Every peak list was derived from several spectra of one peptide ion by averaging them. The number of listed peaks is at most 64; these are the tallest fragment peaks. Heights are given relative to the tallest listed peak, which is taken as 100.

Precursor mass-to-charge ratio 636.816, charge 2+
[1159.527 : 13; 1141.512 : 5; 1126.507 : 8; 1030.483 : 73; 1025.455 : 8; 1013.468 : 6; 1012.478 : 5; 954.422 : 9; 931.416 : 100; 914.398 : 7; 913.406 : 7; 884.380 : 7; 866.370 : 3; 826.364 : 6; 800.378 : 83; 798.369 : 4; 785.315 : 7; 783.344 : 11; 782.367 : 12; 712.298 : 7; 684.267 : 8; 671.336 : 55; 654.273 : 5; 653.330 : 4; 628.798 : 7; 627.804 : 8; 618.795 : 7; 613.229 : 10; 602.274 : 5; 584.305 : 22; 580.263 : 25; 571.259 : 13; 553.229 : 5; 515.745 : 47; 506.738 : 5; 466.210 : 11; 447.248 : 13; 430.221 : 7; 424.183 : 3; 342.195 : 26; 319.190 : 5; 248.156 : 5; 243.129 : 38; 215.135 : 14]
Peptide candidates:
1) LEVMESHQATK - 0.99
Mods: none; Theoretical neutral mass: 1271.6180 Da; Explained intensity: 91%; Residues the ladder does not order: none
Fragment matches: 248.16 -> y2, 319.19 -> y3, 447.25 -> y4, 584.31 -> y5, 671.34 -> y6, 800.38 -> y7, 931.42 -> y8, 466.21 -> y8^2, 1030.48 -> y9, 515.75 -> y9^2, 1159.53 -> y10, 580.26 -> y10^2, 243.13 -> b2, 342.20 -> b3, 602.27 -> b5, 826.36 -> b7, 954.42 -> b8, 1025.46 -> b9, 1126.51 -> b10, 430.22 -> y4-17, 653.33 -> y6-18, 782.37 -> y7-18, 783.34 -> y7-17, 913.41 -> y8-18, 914.40 -> y8-17, 1012.48 -> y9-18, 1013.47 -> y9-17, 506.74 -> y9-18^2, 1141.51 -> y10-18, 571.26 -> y10-18^2, 215.14 -> a2, 798.37 -> a7, 627.80 -> precursor-18^2, 424.18 -> int SHQA

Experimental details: The analysed material came from Zea mays. Ions fragmented via CID.